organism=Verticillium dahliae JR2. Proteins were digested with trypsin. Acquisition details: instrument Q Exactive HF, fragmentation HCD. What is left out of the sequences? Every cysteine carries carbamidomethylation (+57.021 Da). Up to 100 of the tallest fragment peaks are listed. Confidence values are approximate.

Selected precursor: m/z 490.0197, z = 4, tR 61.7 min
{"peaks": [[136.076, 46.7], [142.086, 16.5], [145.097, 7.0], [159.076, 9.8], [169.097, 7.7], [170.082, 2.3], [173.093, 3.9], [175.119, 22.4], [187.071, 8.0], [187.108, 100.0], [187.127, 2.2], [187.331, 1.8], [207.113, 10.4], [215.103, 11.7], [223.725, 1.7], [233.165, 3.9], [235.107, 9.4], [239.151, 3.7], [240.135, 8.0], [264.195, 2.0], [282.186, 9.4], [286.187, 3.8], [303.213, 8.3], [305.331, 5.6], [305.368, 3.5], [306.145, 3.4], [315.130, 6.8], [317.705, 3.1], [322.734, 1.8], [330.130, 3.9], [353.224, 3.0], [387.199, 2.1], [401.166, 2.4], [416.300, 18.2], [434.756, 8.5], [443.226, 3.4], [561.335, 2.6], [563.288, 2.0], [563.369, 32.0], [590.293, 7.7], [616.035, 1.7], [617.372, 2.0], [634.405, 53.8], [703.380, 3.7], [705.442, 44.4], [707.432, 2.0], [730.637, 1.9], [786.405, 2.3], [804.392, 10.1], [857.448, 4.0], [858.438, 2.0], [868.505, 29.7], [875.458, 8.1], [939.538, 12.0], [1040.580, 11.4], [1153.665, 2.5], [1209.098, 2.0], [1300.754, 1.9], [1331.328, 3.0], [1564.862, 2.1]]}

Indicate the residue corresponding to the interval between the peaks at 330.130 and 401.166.
The spacing of 71.036 matches alanine (A), whose residue mass is 71.037.

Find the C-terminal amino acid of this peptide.
R = arginine.

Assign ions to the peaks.
y1 175.119
y2 303.213
y3 416.300
y4 563.369
y4 2+ 282.186
y5 634.405
y5 2+ 317.705
y6 705.442
y6 2+ 353.224
y7 868.505
y7 2+ 434.756
y8 939.538
y9 1040.580
y10 1153.665
y11 1300.754
b2 215.103
b3 330.130
b4 401.166
b7 804.392
y2-NH3 286.187
y5-NH3 617.372
a2 187.108
internal TA-CO 145.097
internal DA-CO 159.076
internal TA 173.093
internal DA 187.071
internal AY-CO 207.113
internal AY 235.107
internal AYA 306.145
internal DAQ 315.130
internal DAQK 443.226
immonium Y 136.076

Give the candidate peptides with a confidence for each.
1) DVDAQKFITAYAAFLKR	secure

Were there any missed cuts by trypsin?
2 missed, following K6 and K16.

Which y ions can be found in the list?
y1, y2, y3, y4, y5, y6, y7, y8, y9, y10 and y11.

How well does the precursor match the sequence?
The calculated m/z is 490.0190, so the error is +1.4 ppm.

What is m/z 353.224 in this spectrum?
Peak at m/z 353.224, assigned y6 2+: the last 6 residues (AAFLKR), charge 2+.